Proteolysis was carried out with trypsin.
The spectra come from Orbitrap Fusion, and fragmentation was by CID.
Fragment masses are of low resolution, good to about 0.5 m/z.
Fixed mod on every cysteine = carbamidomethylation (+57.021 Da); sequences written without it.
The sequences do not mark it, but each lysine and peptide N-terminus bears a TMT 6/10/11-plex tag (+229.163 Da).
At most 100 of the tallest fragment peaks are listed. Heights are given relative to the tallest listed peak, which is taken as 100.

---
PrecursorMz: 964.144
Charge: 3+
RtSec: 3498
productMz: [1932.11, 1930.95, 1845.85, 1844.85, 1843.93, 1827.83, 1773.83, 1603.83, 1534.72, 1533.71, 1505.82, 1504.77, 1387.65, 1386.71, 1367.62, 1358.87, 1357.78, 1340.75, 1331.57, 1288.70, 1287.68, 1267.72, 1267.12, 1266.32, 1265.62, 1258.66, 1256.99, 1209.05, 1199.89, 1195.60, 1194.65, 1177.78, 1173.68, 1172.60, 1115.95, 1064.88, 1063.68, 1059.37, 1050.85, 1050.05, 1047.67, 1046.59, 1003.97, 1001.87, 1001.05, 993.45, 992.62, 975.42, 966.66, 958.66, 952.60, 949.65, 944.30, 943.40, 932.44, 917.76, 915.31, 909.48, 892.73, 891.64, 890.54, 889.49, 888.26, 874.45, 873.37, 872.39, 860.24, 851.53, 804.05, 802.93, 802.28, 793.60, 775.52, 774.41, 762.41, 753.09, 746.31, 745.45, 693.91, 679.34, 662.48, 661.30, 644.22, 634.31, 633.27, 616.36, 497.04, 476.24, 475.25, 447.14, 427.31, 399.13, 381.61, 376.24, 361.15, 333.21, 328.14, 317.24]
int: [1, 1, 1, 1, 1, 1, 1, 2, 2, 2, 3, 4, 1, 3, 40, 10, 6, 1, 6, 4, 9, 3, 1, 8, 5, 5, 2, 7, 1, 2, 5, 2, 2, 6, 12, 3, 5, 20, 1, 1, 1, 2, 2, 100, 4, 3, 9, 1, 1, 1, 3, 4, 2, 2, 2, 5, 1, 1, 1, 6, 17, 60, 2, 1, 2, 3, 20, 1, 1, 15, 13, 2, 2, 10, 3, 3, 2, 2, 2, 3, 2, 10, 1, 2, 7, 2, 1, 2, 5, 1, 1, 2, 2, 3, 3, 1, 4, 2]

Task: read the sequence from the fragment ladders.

The uncharged mass of the precursor at m/z 964.144 (3+) is 2889.410 Da.

y ions in order from the C-terminus, measured from water plus a proton (19.018):
y1 376.24: +357.22 = K(+229.16)
y 762.41: +386.17 = a gap that this step does not resolve
y 992.62: +230.21 = possibly D + D, or E + T, or M + V (order not shown)
y 1063.68: +71.06 = A
y 1194.65: +130.97 = M
y 1357.78: +163.13 = Y
y 1504.77: +146.99 = F
y 1603.83: +99.06 = V
y 1930.95: +327.12 = a gap that this step does not resolve
Remaining mass between the last y ion and MH+: 959.47 = a gap that this step does not resolve

b series, N-terminal residue first, counted from a proton (1.007):
b1 361.15: +360.14 = M with the terminal +229.16
b2 475.25: +114.10 = N
b3 661.30: +186.05 = W
b4 774.41: +113.11 = L/I
b5 889.49: +115.08 = D
b 1172.60: +283.11 = possibly P + W (order not shown)
b 1287.68: +115.08 = D
b 1386.71: +99.03 = V
b 1533.71: +147.00 = F
b 1827.83: +294.12 = possibly F + F, or F + M(+15.99), or M + Y, or M(+15.99) + M(+15.99) (order not shown)

From b 889.49, y 1930.95 and the neutral mass: 70.98 = A
From b 1172.60, y 1930.95 and the neutral mass: 212.13 = possibly D + P, or L/I + V (order not shown)

Result: MNWLDA(212.13 Da)DVFYMA(230.21 Da)(386.17 Da)K, incomplete where a mass is shown. Read L as L or I.

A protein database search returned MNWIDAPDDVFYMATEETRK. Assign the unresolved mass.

PD accounts for the 212.13 gap (calc. 212.080).
TE accounts for the 230.21 gap (calc. 230.090).
ETR accounts for the 386.17 gap (calc. 386.191).
The whole peptide comes to 2889.408 Da, against 2889.410 measured.

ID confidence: 99%
Peak annotations: b1 (361.15), y1 (376.24), b2 (475.25), b2 isotope (476.24), b3 (661.30), b3 isotope (662.48), y9^2+ (679.34), b10^2+ (693.91), y10^2+ (753.09), y4 (762.41), b4 (774.41), b4 isotope (775.52), y11-H2O^2+ (793.60), y11^2+ (802.28), y12^2+ (860.24), b5-NH3 (872.39), b5-NH3 isotope (873.37), b5 (889.49), b5 isotope (890.54), y13^2+ (917.76), y6 (992.62), y6 isotope (993.45), y15^2+ (1001.87), y16^2+ (1059.37), y7 (1063.68), y7 isotope (1064.88), y17^2+ (1115.95), b8 (1172.60), b8 isotope (1173.68), y8 (1194.65), y8 isotope (1195.60), y19^2+ (1265.62), b9 (1287.68), b9 isotope (1288.70), y9 (1357.78), b10 (1386.71), b10 isotope (1387.65), y10 (1504.77), y10 isotope (1505.82), b11 (1533.71), b11 isotope (1534.72), y11 (1603.83), b13 (1827.83), y14 (1930.95), y14 isotope (1932.11)